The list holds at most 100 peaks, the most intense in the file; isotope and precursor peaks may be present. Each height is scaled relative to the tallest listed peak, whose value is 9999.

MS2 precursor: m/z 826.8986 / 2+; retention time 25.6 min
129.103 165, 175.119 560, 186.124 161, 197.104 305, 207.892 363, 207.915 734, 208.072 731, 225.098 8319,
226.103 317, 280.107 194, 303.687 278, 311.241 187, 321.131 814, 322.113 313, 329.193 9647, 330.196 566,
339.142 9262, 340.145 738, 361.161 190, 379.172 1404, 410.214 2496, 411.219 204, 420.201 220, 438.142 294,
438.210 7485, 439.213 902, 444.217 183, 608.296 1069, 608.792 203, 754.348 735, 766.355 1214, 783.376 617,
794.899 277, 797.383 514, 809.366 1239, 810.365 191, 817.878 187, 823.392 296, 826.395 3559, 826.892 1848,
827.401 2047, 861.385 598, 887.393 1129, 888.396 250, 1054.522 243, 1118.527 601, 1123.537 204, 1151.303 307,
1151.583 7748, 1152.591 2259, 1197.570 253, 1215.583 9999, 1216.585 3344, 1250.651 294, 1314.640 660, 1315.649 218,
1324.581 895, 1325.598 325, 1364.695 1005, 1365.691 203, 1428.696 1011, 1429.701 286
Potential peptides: no peptide assigned
Neutral mass: 1651.783 Da

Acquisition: In terms of species, the sample is from Burkholderia sp. H5.7(2011). The sample: strain: SRS-46; genome: SAMN08567954; material: cells; treatment: uranyl nitrate; dose: 1000 µM uranium; time: 1 day; medium: 4 M medium with 0.04% yeast extract. Cleaved with trypsin. The instrument in this experiment was Q Exactive.